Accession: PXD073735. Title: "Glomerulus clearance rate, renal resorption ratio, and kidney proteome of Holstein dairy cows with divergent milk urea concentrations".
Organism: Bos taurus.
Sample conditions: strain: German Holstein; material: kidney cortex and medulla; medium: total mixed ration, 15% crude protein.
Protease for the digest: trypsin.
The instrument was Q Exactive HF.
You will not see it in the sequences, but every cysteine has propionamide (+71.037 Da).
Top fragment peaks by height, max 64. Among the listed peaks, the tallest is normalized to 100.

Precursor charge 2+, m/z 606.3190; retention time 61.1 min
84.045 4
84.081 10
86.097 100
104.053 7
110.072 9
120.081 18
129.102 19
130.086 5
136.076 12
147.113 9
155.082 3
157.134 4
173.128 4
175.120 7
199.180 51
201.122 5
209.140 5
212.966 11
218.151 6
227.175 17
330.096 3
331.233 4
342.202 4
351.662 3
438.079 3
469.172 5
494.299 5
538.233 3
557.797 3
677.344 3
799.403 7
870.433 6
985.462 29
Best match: LLDASW[Dioxidation]YLAK
Confidence: good, 90%
Mods: dioxidation on W6 | Molecular formula: C57H86N12O17 | Calculated mass: 1210.6234 Da | Explained intensity: 77% | Backbone bonds with an ion: 7 of 9 | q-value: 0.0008
Annotated peaks:
ion	m/z
y1+	147.113
y2+	218.151
y3+	331.233
y4+	494.299
y6+	799.403
y7+	870.433
y8+	985.462
b2+	227.175
b3+	342.202
y1-H2O+	129.102
y1-NH3+	130.086
y2-NH3+	201.122
a2+	199.180
int. SW[Dioxidation]Y	469.172
K-NH3 immonium	84.081
L/I immonium	86.097
Y immonium	136.076